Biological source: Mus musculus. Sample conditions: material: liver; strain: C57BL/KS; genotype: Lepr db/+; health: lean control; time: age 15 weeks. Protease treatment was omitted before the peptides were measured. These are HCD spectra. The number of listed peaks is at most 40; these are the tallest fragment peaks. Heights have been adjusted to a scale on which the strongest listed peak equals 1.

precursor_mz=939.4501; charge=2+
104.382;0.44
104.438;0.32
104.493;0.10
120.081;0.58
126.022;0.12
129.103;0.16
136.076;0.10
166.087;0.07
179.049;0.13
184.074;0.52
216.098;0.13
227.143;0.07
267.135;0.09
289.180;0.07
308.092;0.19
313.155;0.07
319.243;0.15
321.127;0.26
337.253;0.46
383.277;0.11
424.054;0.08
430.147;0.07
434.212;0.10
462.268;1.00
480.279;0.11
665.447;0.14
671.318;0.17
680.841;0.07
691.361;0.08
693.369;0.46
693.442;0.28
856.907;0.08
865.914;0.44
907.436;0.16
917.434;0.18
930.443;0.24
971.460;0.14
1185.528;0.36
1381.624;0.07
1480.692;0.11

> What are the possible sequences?
(ac)-MFLTRSEYDRGVNTF, 99%

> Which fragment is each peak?
immonium F	120.081
y6+	693.369
b9+	1185.528
b2+	321.127
parent-H2O++	930.443
b10++	671.318
b7+	907.436
y8+	971.460
b12-NH3+	1480.692
b3+	434.212
immonium Y	136.076
y2+	267.135
b14++	856.907
b5+	691.361
y1+	166.087
b11-NH3+	1381.624

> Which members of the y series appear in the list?
y1, y2, y6 and y8.

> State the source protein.
Proteasome subunit alpha type-5 (Psma5, Q9Z2U1), residues 1 to 15.

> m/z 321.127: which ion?
That peak, m/z 321.127, is b2+: the first 2 residues (MF), charge 1+.